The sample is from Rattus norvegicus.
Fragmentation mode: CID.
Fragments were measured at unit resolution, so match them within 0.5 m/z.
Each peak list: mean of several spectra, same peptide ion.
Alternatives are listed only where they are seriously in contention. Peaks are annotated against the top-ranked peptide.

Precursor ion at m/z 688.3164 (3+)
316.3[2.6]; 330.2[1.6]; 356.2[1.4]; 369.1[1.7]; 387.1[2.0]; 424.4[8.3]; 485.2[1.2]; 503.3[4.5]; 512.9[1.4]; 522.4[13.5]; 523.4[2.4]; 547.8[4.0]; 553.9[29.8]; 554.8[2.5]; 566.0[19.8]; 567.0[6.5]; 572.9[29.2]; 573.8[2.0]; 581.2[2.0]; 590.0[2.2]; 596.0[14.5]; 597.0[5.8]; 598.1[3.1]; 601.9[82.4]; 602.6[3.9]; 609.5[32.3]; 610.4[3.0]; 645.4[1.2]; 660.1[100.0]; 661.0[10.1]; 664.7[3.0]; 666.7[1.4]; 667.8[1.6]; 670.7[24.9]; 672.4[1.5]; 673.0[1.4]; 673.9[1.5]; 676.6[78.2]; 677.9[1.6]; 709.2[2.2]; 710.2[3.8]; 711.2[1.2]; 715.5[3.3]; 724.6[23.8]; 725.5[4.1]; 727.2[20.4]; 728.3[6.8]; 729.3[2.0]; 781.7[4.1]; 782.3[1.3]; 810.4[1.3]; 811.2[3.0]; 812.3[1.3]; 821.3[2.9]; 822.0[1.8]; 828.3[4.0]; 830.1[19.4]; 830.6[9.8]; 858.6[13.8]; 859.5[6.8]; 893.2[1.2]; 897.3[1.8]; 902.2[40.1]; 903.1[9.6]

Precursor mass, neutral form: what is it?
(m/z − 1.00728) × 3 = 2061.927 Da.

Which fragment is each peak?
503.3 → y5
316.3 → y6(2+) +K
424.4 → y8(2+) +SE
522.4 → y10(2+) +PV
566.0 → y11(2+) +S
609.5 → y12(2+) +S
660.1 → y13(2+) +T
724.6 → y14(2+) +E
830.1 → y16(2+) +PN
553.9 → y16(3+)
858.6 → y17(2+) +G
572.9 → y17(3+)
902.2 → y18(2+) +S
601.9 → y18(3+)
727.2 → b7-18
828.3 → b8-18

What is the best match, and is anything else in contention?
EMSGPNETSSPVSEKPSGSR
Probability: 99%
Alternatives: none

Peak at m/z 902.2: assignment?
That's y18(2+) at m/z 902.2, in other words the last 18 residues (SGPNETSSPVSEKPSGSR), charge 2+.

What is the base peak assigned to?
m/z: 660.1 | Ion: y13(2+) | Description: the last 13 residues (TSSPVSEKPSGSR), charge 2+